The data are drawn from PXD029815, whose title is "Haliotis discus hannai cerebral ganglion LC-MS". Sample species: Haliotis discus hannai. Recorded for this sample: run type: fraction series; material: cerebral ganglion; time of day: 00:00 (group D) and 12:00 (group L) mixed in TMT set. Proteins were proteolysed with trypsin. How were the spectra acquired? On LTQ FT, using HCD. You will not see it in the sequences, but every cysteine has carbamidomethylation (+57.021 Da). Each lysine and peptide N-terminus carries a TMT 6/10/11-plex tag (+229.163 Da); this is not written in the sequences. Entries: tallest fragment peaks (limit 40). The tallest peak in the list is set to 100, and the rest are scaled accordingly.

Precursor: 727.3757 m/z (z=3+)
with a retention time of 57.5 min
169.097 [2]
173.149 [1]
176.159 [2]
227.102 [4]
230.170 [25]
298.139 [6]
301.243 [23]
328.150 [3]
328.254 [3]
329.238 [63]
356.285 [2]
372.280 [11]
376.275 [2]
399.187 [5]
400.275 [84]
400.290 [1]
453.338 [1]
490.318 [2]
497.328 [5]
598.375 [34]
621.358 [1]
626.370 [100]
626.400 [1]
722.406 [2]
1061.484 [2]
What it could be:
- Q[Deamidated]IEESEDVANLTMNK [low, 60%]
- QIEESEDVAN[Deamidated]LTMNK [very low, 10%]
Positional isomers that this scan does not fully resolve.
Assignments, assuming the first:
intact tag	230.170
y1	376.275
y2	490.318
y3	621.358
y4	722.406
b7	1061.484